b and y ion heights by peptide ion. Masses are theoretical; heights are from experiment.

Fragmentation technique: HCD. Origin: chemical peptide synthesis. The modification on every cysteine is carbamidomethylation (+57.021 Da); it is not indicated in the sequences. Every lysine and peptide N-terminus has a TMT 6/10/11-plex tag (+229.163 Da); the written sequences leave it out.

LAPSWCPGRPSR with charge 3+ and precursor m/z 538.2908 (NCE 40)
175.1190;750 <y1>
262.1510;75 <y2>
286.6668;25 <y5²⁺>
335.1932;225 <y6²⁺>
343.2543;587 <b1>
359.2037;438 <y3>
414.2914;1000 <b2>
415.2085;62 <y7²⁺>
511.3441;50 <b3>
515.3049;50 <y4>
551.7642;88 <y9²⁺>
572.3263;50 <y5>
598.3762;1000 <b4>
600.2905;550 <y10²⁺>
635.8091;337 <y11²⁺>
669.3791;275 <y6>
719.8768;88 <b11²⁺>
784.4555;188 <b5>
829.4097;125 <y7>
944.4861;75 <b6>
1102.5211;50 <y9>
1199.5739;50 <y10>

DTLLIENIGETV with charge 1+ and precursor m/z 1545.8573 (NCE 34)
345.1971;140 <b1>
446.2448;220 <b2>
559.3289;590 <b3>
672.4130;1000 <b4>
785.4970;530 <b5>
914.5396;470 <b6>
1028.5825;480 <b7>
1141.6666;160 <b8>
1198.6881;70 <b9>
1327.7307;60 <b10>

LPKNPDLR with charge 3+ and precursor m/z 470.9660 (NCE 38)
175.1190;170 <y1>
288.2030;1000 <y2>
343.2543;170 <b1>
399.2861;50 <b3²⁺>
456.3076;150 <b4²⁺>
500.2827;20 <y4>
504.8340;10 <b5²⁺>
534.8218;130 <y7²⁺>
562.3474;690 <b6²⁺>
618.8895;20 <b7²⁺>

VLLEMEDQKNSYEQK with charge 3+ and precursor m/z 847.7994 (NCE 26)
329.2386;286 <b1>
741.9195;1000 <y8²⁺>
929.4745;143 <y11²⁺>
993.9958;143 <y12²⁺>
1019.5320;143 <b13²⁺>
1050.5378;143 <y13²⁺>
1059.5593;428 <b7>
1107.0798;286 <y14²⁺>

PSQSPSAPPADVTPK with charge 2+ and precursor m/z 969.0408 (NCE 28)
376.2757;60 <y1>
414.2550;60 <b2>
473.3285;1000 <y2>
527.3107;30 <y8²⁺>
542.3136;160 <b3>
574.3762;180 <y3>
629.3456;340 <b4>
673.4446;320 <y4>
788.4716;40 <y5>
813.4304;80 <b6>
884.4675;530 <b7>
956.5614;40 <y7>
981.5203;20 <b8>
1053.6141;300 <y8>
1124.6512;20 <y9>
1149.6101;10 <b10>
1264.6371;110 <b11>
1308.7361;70 <y11>
1363.7056;30 <b12>
1395.7681;30 <y12>
1464.7532;80 <b13>

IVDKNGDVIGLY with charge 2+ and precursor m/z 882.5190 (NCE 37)
182.0812;20 <y1>
343.2543;70 <b1>
442.3227;30 <b2>
543.3396;10 <b6²⁺>
557.3496;110 <b3>
600.8531;1000 <b7²⁺>
650.3873;210 <b8²⁺>
706.9293;100 <b9²⁺>
735.4401;170 <b10²⁺>
791.9821;30 <b11²⁺>
1200.6989;40 <b7>
1207.6884;10 <y9>
1299.7672;10 <b8>

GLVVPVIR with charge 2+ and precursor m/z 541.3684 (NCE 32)
175.1190;780 <y1>
287.1917;110 <b1>
288.2030;40 <y2>
400.2757;200 <b2>
484.3242;150 <y4>
499.3441;380 <b3>
583.3926;120 <y5>
598.4125;1000 <b4>
682.4610;200 <y6>
695.4653;40 <b5>
794.5338;610 <b6>
795.5451;240 <y7>
907.6178;300 <b7>

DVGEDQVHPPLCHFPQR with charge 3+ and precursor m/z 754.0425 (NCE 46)
175.1190;340 <y1>
342.6824;30 <y5²⁺>
345.1971;520 <b1>
400.2303;310 <y3>
444.2656;280 <b2>
501.2870;250 <b3>
547.2987;180 <y4>
630.3297;360 <b4>
684.3576;130 <y5>
745.3566;1000 <b5>
844.3882;100 <y6>
873.4152;430 <b6>
957.4724;50 <y7>
958.4652;40 <y16²⁺>
972.4836;60 <b7>
1054.5251;110 <y8>
1151.5779;100 <y9>

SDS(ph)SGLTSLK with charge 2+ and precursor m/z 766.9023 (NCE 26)
317.2022;90 <b1>
376.2757;1000 <y1>
432.2292;360 <b2>
489.3598;110 <y2>
576.3918;150 <y3>
599.2275;20 <b3>
677.4395;150 <y4>
743.2810;20 <b5>
790.5236;40 <y5>
847.5450;80 <y6>
856.3651;60 <b6>
934.5771;170 <y7>
1101.5754;50 <y8>

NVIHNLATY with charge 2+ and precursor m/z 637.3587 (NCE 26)
182.0812;10 <y1>
283.1288;50 <y2>
347.2159;160 <b4²⁺>
354.1660;10 <y3>
404.2374;1000 <b5²⁺>
443.2816;50 <b2>
460.7794;940 <b6²⁺>
496.2979;940 <b7²⁺>
546.8218;260 <b8²⁺>
556.3656;170 <b3>
581.2930;10 <y5>
693.4245;150 <b4>
718.3519;30 <y6>
807.4675;70 <b5>
920.5515;40 <b6>
991.5886;40 <b7>

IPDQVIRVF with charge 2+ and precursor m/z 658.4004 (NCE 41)
166.0863;30 <y1>
265.1547;30 <y2>
343.2543;510 <b1>
421.2558;60 <y3>
526.3267;130 <b7²⁺>
534.3398;80 <y4>
555.3340;340 <b3>
633.4083;60 <y5>
683.3926;380 <b4>
761.4669;760 <y6>
782.4610;250 <b5>
876.4938;110 <y7>
895.5450;60 <b6>
973.5466;1000 <y8>

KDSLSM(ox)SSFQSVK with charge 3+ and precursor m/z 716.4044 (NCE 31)
294.2177;22 <b1²⁺>
345.7210;44 <y4²⁺>
351.7312;689 <b2²⁺>
376.2757;689 <y1>
395.2472;133 <b3²⁺>
451.7892;200 <b4²⁺>
475.3441;422 <y2>
495.3052;267 <b5²⁺>
562.3762;1000 <y3>
568.8229;222 <b6²⁺>
587.4281;44 <b1>
612.3389;222 <b7²⁺>
655.8550;400 <b8²⁺>
690.4348;689 <y4>
702.4550;67 <b2>
729.3892;333 <b9²⁺>
789.4871;22 <b3>
793.4185;489 <b10²⁺>
836.9344;156 <b11²⁺>
837.5032;400 <y5>
886.4687;111 <b12²⁺>
902.5712;111 <b4>
924.5352;244 <y6>
989.6031;67 <b5>
1011.5672;267 <y7>
1158.6027;22 <y8>
1245.6346;44 <y9>
1310.7026;44 <b8>
1457.7710;44 <b9>

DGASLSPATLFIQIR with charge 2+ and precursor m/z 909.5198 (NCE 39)
175.1190;620 <y1>
288.2030;120 <y2>
345.1971;470 <b1>
402.2186;260 <b2>
416.2616;120 <y3>
473.2557;470 <b3>
560.2878;580 <b4>
673.3718;500 <b5>
676.4141;110 <y5>
760.4039;1000 <b6>
928.4937;140 <b8>
1029.5414;170 <b9>
1058.6357;760 <y9>
1142.6255;220 <b10>
1145.6677;400 <y10>
1258.7518;150 <y11>
1289.6938;180 <b11>
1345.7838;240 <y12>
1473.8424;460 <y14>